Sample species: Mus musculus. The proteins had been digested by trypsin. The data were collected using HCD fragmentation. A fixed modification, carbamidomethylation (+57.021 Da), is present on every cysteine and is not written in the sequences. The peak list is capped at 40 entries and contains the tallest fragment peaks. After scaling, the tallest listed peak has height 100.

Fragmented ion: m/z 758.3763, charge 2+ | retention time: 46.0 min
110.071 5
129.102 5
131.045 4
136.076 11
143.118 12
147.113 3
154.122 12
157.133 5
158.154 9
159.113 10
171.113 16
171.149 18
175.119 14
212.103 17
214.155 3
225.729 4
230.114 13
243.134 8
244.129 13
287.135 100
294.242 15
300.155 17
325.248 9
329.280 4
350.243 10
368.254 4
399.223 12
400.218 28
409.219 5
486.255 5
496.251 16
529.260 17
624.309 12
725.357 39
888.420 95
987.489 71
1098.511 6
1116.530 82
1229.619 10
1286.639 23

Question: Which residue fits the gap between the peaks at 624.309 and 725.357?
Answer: The residue mass of threonine (T) is 101.048, which matches the gap of 101.048.

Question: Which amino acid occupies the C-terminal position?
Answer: Arginine, symbol R.

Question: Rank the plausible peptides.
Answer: [Carbamyl]-SVGLEVYTQSFSR
Match probability: 0.90

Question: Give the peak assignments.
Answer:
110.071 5 ?
129.102 5 ?
131.045 4 b1
136.076 11 immonium Y
143.118 12 internal GL-CO
147.113 3 ?
154.122 12 ?
157.133 5 ?
158.154 9 ?
159.113 10 ?
171.113 16 internal GL
171.149 18 ?
175.119 14 y1
212.103 17 b2-H2O
214.155 3 ?
225.729 4 ?
230.114 13 b2
243.134 8 internal LE
244.129 13 ?
287.135 100 b3
294.242 15 ?
300.155 17 internal GLE
325.248 9 ?
329.280 4 ?
350.243 10 ?
368.254 4 ?
399.223 12 internal VGLE
400.218 28 b4
409.219 5 y3
486.255 5 ?
496.251 16 y4
529.260 17 b5
624.309 12 y5
725.357 39 y6
888.420 95 y7
987.489 71 y8
1098.511 6 y9-H2O
1116.530 82 y9
1229.619 10 y10
1286.639 23 y11

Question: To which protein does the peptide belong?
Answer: GPI-anchor transamidase component GPAA1 (Gpaa1, Q9WTK3), residues 98 to 110.

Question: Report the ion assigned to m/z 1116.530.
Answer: Ion y9 is the peak at m/z 1116.530: the last 9 residues (EVYTQSFSR), charge 1+.